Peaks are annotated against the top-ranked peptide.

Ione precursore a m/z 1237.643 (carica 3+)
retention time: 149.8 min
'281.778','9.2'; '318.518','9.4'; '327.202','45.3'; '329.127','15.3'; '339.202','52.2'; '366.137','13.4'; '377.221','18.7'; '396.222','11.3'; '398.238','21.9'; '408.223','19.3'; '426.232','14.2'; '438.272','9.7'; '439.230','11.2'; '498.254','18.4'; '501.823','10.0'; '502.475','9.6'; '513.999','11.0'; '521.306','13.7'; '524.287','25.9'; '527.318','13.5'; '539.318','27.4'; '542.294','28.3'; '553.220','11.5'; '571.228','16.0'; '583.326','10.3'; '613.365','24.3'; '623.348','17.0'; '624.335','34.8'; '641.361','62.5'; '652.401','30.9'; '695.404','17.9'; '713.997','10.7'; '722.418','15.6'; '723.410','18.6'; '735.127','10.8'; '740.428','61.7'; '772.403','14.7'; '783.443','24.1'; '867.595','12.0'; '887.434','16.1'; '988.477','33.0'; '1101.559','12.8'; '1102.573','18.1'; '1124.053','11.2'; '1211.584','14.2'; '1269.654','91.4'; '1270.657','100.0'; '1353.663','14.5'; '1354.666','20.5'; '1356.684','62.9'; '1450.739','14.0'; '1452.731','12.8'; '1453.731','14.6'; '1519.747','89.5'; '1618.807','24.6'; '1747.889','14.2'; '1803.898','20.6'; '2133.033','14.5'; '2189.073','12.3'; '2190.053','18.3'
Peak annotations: y3 +MVK 377.221, y4 +F 524.287, y6 +FT 772.403, y7 +D 887.434, y8 +T 988.477, y9 +L 1101.559, y11 +PA 1269.654, y12 +S 1356.684, y13 +Y 1519.747, y14 +V 1618.807, y17 +GGA 1803.898, b3 +NVL 327.202, b4 +A 398.238, b6 +SG 542.294, b7 +V 641.361, b8 +V 740.428, b7-H2O 623.348, b7-NH3 624.335, b8-H2O 722.418, b8-NH3 723.410, a7 613.365, int PC[+57.0215]A 329.127, int PQI 339.202, int PQIS 426.232, int VPQI 438.272, int PALTD 498.254, int PQISL 539.318, int PQISLI 652.401, y11 M+1 1270.657
Suggested sequence: NVLASGVVPQISLIMGPC[+57.0215]AGGAVYSPALTDFTFMVK (90%)
Modifications: carbamidomethylation on C18 | Chemical formula: C168H268N40O48S3 | Calculated monoisotopic mass: 3709.8922 Da | Share of listed intensity explained: 70% | Bond coverage: 16 of 35 | Protein: Propionyl-CoA carboxylase beta chain, mitochondrial (pccb, A0A8C4H9D3) | Protein positions: 204-239 | Order not shown by the fragments: N1-L3, S5-G6, P9-A19, G20-A22, P26-A27, F31-T32, M34-K36

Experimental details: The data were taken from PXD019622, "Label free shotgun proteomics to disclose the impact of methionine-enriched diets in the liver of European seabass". The sample comes from Dicentrarchus labrax. Sample conditions: material: liver; time: 85 days of feeding. The digesting enzyme was trypsin. Run on Q Exactive.